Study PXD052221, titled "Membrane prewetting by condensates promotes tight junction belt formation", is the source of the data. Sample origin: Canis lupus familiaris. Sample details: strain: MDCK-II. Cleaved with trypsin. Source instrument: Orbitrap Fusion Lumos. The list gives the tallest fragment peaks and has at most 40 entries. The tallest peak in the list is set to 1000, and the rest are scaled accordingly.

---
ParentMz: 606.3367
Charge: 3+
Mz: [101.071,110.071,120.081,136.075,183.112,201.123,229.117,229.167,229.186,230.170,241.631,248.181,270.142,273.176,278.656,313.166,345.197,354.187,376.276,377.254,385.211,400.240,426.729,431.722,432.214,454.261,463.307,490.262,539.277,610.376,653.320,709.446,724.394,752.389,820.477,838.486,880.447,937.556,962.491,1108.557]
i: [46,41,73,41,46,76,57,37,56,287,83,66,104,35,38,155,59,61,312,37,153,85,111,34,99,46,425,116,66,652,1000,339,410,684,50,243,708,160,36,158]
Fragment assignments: {"101.071": "immonium Q", "110.071": "immonium H", "120.081": "immonium F", "201.123": "VE-CO internal", "229.117": "VE internal", "230.170": "cleaved tag", "241.631": "b2++", "270.142": "b3++", "345.197": "b1+", "376.276": "y1+", "431.722": "b6-H2O++", "432.214": "b6-NH3++", "454.261": "a2+", "463.307": "y2+", "490.262": "b7++", "539.277": "b3+", "610.376": "y3+", "653.320": "b4+", "709.446": "y4+", "724.394": "a5+", "752.389": "b5+", "820.477": "y5-H2O+", "838.486": "y5+", "880.447": "b6+", "937.556": "y6+", "962.491": "b7-NH3+", "1108.557": "b8+"}
Best match: (tmt)-DHGNVQVEVFSK(tmt) (99%)
PTMs: a TMT 6/10/11-plex tag on the N-terminus and a TMT 6/10/11-plex tag on K12 | Chemical formula: C75[13C]8H131N19[15N]2O24 | Precursor mass error: -0.1 ppm | Backbone bonds with an ion: 11 of 11 | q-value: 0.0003 | Measured neutral mass: 1815.988 Da | Residues the ladder does not order: none